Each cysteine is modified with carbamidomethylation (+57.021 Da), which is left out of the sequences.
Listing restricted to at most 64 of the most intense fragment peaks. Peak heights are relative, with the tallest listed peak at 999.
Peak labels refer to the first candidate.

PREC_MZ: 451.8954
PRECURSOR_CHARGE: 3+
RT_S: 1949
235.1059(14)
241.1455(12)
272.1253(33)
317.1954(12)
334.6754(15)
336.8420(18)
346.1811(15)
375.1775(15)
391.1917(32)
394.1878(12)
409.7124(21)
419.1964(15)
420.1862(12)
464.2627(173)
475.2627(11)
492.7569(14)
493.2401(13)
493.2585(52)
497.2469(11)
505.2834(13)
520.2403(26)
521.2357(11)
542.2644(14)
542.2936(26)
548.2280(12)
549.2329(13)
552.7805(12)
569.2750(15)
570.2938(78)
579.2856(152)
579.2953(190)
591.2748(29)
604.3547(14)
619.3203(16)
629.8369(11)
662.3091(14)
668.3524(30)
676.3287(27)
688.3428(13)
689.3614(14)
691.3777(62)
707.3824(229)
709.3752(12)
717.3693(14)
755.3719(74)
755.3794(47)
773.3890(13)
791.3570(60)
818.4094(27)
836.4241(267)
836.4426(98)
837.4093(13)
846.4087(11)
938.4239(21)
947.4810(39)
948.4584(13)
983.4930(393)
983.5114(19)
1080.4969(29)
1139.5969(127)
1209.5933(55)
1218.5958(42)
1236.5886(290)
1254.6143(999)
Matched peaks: 272.13 = b3 | 317.20 = y3 | 409.71 = y7-H2O++ | 464.26 = y4 | 520.24 = internal FEKD | 570.29 = y10++ | 579.29 = y5 | 689.36 = y6-H2O | 707.38 = y6 | 818.41 = y7-H2O | 836.42 = y7 | 983.49 = y8 | 1139.60 = y10 | 1236.59 = y11-H2O | 1254.61 = y11
Leading candidate: VN[Deamidated]GVFEKDFAAR
Certainty: 95%
Modifications: deamidation on N2
Chemical formula: C61H92N16O19
Monoisotopic mass: 1352.6725 Da
Mass error: -6.0 ppm
Bond coverage: 9 of 11
Neutral mass: 1352.664 Da

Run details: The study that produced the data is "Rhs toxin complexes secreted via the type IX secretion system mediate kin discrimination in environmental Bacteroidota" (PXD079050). organism=Chryseobacterium nematophagum. Sample conditions: material: culture supernatant (secreted proteins); genotype: wild type; time: overnight culture; extract: TCA precipitation. Digestion enzyme: trypsin. Source instrument: timsTOF HT.